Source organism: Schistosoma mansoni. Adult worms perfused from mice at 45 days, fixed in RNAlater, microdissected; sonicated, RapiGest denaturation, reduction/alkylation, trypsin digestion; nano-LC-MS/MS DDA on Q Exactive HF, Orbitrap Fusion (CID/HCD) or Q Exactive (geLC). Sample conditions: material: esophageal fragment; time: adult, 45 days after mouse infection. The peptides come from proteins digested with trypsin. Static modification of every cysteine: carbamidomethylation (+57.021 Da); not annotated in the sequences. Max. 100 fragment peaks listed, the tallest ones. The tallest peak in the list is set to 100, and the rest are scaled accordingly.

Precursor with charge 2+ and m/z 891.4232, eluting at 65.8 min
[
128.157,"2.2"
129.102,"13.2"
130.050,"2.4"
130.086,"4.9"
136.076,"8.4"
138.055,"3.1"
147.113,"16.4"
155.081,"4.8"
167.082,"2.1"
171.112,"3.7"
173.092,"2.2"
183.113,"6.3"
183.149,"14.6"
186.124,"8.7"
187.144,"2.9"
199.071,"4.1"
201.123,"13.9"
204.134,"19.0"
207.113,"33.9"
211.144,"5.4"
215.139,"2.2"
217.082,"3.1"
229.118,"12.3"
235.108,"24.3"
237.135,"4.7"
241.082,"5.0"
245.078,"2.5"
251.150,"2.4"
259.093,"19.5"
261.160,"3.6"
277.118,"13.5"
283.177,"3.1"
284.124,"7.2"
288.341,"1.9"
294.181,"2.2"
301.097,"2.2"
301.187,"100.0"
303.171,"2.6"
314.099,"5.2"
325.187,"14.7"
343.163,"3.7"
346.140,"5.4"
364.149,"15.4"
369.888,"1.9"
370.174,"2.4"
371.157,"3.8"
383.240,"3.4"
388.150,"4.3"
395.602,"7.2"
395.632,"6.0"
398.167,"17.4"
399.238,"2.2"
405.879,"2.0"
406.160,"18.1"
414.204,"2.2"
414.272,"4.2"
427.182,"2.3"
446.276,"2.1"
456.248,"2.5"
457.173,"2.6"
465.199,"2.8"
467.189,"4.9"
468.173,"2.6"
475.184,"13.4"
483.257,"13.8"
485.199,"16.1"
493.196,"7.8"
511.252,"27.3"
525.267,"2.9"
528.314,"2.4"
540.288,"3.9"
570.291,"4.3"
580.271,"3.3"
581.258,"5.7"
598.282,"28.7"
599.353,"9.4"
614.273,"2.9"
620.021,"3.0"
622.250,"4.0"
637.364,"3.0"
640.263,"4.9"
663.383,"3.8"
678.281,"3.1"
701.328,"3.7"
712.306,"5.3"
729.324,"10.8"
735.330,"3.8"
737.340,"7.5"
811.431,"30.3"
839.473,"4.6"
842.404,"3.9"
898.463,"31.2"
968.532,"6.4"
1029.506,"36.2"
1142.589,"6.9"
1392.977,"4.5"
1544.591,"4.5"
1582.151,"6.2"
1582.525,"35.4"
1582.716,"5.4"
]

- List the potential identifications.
  SFEEFLMSPDANIPGK
Conf.: 0.99

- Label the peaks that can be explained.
  129.102 (y1-H2O), 130.086 (y1-NH3), 147.113 (y1), 155.081 (int(PG)), 183.149 (int(IP-CO)), 186.124 (y2-H2O), 204.134 (y2), 207.113 (a2), 211.144 (int(IP)), 235.108 (b2), 241.082 (int(EE-H2O)), 259.093 (int(EE)), 261.160 (int(FL)), 277.118 (int(FE)), 283.177 (y3-H2O), 284.124 (int(PDA)), 301.187 (y3), 325.187 (int(NIP)), 346.140 (b3-H2O), 364.149 (b3), 371.157 (int(SPDA)), 388.150 (int(FEE-H2O)), 398.167 (int(PDAN)), 406.160 (int(FEE)), 414.272 (y4), 465.199 (a4), 475.184 (b4-H2O), 493.196 (b4), 511.252 (int(PDANI)), 528.314 (y5), 599.353 (y6), 622.250 (b5-H2O), 640.263 (b5), 735.330 (b6-H2O), 811.431 (y8), 898.463 (y9), 1029.506 (y10), 1142.589 (y11)

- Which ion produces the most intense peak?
  The peak at m/z 301.187 belongs to y3, i.e. the last 3 residues (PGK), charge 1+.

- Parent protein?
  Dimethylargininase (A0A5K4F1Q9), residues 16 to 31.

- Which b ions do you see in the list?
  b2, b3, b4 and b5.

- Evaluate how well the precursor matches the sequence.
  Error in ppm: -1.3 (calculated m/z 891.4244).